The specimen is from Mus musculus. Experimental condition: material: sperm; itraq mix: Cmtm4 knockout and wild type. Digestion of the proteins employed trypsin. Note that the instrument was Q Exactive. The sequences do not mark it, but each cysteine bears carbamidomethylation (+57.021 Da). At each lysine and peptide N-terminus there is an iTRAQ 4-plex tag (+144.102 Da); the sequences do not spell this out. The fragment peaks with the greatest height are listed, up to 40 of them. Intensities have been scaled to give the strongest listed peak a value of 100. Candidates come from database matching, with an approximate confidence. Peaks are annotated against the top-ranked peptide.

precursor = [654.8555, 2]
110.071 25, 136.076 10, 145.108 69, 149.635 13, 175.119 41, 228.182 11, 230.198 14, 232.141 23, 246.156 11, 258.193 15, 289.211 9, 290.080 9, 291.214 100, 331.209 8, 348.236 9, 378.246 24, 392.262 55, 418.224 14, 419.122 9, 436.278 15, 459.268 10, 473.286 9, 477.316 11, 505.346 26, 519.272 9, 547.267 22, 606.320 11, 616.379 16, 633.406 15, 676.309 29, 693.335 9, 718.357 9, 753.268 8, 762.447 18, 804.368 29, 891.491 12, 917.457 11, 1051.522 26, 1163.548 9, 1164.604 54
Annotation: 291.214 -> y1 | 392.262 -> y2 | 505.346 -> y3 | 633.406 -> y4 | 762.447 -> y5 | 891.491 -> y6 | 1051.522 -> y7 | 258.193 -> b1 | 418.224 -> b2 | 547.267 -> b3 | 676.309 -> b4 | 804.368 -> b5 | 917.457 -> b6 | 616.379 -> y4-NH3 | 230.198 -> a1 | 519.272 -> a3 | 290.080 -> int CE | 419.122 -> int CEE | 145.108 -> tag ion
Call: LCEEQLTK, probability 99%
Mass error: -2.6 ppm; Explained intensity: 60%; Bond coverage: 7 of 7; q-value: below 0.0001; Source protein: Dynein axonemal heavy chain 8 (Dnah8, Q91XQ0); Location: 2247-2254; Neutral mass: 1307.696 Da; Order taken from the database: none